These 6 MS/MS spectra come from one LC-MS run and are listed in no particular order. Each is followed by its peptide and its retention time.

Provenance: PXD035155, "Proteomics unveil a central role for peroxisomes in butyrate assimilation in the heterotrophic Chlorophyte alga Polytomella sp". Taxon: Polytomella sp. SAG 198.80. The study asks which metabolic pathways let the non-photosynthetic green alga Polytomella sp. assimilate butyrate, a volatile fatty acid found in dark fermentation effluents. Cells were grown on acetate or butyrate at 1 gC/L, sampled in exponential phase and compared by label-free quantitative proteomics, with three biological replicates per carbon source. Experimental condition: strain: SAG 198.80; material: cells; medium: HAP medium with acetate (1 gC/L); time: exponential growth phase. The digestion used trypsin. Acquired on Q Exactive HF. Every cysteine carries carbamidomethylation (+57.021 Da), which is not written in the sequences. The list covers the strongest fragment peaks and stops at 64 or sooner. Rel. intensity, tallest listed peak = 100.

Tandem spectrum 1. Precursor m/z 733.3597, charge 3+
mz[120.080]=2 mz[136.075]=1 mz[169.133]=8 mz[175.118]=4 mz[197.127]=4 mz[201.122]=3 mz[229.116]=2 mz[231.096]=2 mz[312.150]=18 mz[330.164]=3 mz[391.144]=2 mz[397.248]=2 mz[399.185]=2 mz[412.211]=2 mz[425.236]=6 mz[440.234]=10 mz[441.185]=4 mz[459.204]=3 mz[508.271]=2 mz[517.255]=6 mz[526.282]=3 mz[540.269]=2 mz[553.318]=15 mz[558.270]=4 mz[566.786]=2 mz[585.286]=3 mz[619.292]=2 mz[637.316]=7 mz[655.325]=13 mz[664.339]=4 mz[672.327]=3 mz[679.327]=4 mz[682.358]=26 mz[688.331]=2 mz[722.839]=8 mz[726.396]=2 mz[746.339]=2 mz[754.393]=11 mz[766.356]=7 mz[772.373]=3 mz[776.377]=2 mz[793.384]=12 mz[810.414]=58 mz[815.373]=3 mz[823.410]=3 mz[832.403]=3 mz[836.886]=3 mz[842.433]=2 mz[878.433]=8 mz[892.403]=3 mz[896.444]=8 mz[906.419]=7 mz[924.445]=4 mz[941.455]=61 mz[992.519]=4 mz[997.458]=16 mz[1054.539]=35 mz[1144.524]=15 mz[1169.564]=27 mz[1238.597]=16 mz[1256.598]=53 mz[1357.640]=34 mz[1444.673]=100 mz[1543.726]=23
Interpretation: PVDLTEVSTSDLMQEIQHR
Confidence: almost certain
Interpreted peaks: y1 = 175.118, y3 = 440.234, y4 = 553.318, y5 = 682.358, y6 = 810.414, y7 = 941.455, y8 = 1054.539, y9 = 1169.564, y9^2 = 585.286, y10 = 1256.598, y11 = 1357.640, y11^2 = 679.327, y12 = 1444.673, y12^2 = 722.839, y13^2 = 772.373, b2 = 197.127, b3 = 312.150, b4 = 425.236, b5 = 526.282, b6 = 655.325, b7 = 754.393, b11 = 1144.524, y6-NH3 = 793.384, y10-H2O = 1238.597, b5-H2O = 508.271, b6-H2O = 637.316, b8-H2O = 823.410, a2 = 169.133, a7 = 726.396, int(DL-CO) = 201.122, int(DL) = 229.116, int(TE) = 231.096, int(DLT) = 330.164, int(STSD) = 391.144, int(DLTE) = 459.204
Eluted at 43.6 min

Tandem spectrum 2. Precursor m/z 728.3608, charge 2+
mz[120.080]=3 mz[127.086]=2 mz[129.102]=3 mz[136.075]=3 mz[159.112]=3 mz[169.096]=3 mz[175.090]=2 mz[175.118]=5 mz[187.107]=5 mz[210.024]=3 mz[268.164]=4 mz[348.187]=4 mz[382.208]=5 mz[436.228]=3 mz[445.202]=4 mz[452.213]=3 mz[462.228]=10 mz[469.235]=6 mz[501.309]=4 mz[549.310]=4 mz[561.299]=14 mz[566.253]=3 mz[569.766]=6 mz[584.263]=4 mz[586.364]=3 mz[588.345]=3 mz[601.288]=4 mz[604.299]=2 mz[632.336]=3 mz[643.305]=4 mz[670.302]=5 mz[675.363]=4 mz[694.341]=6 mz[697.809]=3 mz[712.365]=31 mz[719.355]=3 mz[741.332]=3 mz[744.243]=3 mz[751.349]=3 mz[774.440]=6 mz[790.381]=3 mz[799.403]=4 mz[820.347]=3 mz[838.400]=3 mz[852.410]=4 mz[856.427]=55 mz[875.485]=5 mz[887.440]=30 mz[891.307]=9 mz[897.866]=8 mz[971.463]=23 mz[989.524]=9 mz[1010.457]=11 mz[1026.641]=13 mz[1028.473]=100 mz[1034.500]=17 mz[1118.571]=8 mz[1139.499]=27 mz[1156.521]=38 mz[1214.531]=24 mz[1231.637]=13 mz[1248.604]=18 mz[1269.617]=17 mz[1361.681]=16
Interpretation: SVLQGDGSYINFR
Confidence: almost certain
Interpreted peaks: y1 = 175.118, y3 = 436.228, y4 = 549.310, y6 = 799.403, y7 = 856.427, y9 = 1028.473, y10 = 1156.521, y11 = 1269.617, b2 = 187.107, y9-H2O = 1010.457, y10-NH3 = 1139.499, y10-H2O^2 = 569.766, b2-H2O = 169.096, a2 = 159.112, p-H2O^2 = 719.355, immonium F = 120.080, immonium Y = 136.075
Eluted at 31.9 min

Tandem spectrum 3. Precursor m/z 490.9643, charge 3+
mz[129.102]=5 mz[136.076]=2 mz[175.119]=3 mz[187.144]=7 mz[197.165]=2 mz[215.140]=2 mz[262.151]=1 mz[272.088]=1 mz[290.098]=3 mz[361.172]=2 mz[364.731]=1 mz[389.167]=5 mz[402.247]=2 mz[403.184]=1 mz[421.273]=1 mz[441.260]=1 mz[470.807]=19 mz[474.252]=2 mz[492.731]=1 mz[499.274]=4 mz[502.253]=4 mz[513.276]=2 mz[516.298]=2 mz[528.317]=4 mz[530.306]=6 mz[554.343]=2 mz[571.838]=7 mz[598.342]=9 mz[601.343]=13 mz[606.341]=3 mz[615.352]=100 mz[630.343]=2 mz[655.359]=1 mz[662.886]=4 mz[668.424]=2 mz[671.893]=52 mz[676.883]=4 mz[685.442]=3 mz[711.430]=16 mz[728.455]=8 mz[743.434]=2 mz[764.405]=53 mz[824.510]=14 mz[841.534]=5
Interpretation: KISSDVIIVANRR
Confidence: almost certain
Interpreted peaks: y1 = 175.119, y4 = 516.298, y6 = 728.455, y6^2 = 364.731, y7 = 841.534, y7^2 = 421.273, y8^2 = 470.807, y9^2 = 528.317, y10^2 = 571.838, y11^2 = 615.352, y12^2 = 671.893, b6 = 630.343, b7 = 743.434, y4-NH3 = 499.274, y5-NH3 = 598.342, y6-NH3 = 711.430, y7-NH3 = 824.510, y11-H2O^2 = 606.341, y12-H2O^2 = 662.886, b5-H2O = 513.276, int(SSD-H2O) = 272.088, int(SSD) = 290.098, int(SSDV) = 389.167, int(ISSD) = 403.184, int(VANR) = 441.260
Probable second peptide in the scan: TLYAQGGIR, charge 2, m/z 489.77; its peaks: b2 = 215.140, y4 = 402.247, y5 = 530.306, y6 = 601.343, y7 = 764.405
Eluted at 13.7 min

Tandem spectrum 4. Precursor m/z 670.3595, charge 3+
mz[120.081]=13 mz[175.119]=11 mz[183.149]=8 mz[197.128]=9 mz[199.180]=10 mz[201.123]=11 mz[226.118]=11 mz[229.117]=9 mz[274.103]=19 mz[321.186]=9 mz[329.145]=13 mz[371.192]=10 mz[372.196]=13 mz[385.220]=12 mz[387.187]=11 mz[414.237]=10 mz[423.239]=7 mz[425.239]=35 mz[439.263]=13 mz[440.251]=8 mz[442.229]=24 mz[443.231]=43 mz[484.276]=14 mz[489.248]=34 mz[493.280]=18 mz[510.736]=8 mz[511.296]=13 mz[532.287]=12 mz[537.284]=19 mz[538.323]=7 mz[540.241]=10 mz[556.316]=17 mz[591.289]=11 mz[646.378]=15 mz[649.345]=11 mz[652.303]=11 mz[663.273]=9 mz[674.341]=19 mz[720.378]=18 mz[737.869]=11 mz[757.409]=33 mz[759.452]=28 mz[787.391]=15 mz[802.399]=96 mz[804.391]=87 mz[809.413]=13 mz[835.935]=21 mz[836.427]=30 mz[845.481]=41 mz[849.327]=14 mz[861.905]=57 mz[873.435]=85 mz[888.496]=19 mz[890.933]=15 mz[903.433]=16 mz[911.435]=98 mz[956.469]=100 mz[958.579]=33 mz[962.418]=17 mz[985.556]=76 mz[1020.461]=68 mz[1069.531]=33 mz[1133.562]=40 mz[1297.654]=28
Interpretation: LPQPVLDIIM(ox)AGAHNTFR
Confidence: almost certain
Interpreted peaks: y1 = 175.119, y3 = 423.239, y4 = 537.284, y5 = 674.341, y7 = 802.399, y8 = 873.435, y9 = 1020.461, y9^2 = 510.736, y10 = 1133.562, y13^2 = 737.869, y15^2 = 835.935, y9-CH4SO = 956.469, b3-H2O = 321.186, a2 = 183.149, int(PVLD) = 425.239, int(PVLDI) = 538.323, immonium F = 120.081
Eluted at 50.9 min

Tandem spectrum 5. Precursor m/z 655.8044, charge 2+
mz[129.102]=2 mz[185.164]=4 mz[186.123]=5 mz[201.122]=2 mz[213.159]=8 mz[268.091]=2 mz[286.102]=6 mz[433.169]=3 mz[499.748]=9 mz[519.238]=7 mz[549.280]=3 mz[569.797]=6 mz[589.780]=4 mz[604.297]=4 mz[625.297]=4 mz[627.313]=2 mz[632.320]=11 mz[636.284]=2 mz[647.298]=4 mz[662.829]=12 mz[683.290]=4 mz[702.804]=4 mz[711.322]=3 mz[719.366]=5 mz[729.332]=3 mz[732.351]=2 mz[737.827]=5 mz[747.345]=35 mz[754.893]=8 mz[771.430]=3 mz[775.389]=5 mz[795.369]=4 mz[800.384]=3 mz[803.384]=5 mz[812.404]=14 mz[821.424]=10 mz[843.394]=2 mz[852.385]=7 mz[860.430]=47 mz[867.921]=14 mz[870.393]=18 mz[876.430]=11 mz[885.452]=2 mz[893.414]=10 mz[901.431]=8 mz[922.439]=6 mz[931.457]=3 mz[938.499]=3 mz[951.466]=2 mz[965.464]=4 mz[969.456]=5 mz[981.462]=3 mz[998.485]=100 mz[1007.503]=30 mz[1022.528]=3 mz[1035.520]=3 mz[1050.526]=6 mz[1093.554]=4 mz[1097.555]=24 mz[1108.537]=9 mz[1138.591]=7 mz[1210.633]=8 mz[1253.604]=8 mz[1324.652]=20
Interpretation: DSTFLDLNEEK
Confidence: almost certain
Interpreted peaks: y4 = 519.238, y5 = 632.320, y6 = 747.345, y7 = 860.430, y8 = 1007.503, y9 = 1108.537, y1-H2O = 129.102, y6-H2O = 729.332, y7-NH3 = 843.394, y10-NH3^2 = 589.780, b3-H2O = 286.102, b4-H2O = 433.169, p-NH3^2 = 647.298
Eluted at 29.6 min

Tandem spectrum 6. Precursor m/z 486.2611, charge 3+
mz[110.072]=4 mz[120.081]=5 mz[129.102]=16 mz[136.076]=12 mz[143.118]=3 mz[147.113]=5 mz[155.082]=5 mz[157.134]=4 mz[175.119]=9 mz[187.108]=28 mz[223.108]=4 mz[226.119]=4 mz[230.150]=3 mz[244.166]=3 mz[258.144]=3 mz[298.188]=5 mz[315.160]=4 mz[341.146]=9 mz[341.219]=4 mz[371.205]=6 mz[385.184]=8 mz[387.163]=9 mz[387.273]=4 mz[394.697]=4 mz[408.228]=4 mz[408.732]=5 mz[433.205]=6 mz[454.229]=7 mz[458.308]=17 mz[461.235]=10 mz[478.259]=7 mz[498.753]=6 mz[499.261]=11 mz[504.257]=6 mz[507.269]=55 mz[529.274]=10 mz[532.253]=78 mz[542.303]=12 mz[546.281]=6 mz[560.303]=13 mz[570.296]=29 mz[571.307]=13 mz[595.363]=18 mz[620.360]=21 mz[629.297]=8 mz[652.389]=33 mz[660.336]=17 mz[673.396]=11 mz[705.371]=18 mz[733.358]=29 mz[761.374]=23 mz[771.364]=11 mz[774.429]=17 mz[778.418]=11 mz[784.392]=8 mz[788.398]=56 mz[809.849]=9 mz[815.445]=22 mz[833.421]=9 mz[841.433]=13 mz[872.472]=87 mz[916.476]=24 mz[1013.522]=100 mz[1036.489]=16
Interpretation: DVTKPQDIVNAEK
Confidence: almost certain
Interpreted peaks: y1 = 147.113, y4 = 461.235, y5 = 560.303, y6 = 673.396, y8 = 916.476, y9 = 1013.522, y9^2 = 507.269, y10^2 = 571.307, b7 = 784.392, y1-H2O = 129.102, y2-H2O = 258.144, y5-H2O = 542.303, y9-NH3^2 = 498.753, a2 = 187.108, int(PQD) = 341.146, int(PQDI) = 454.229
Eluted at 14.3 min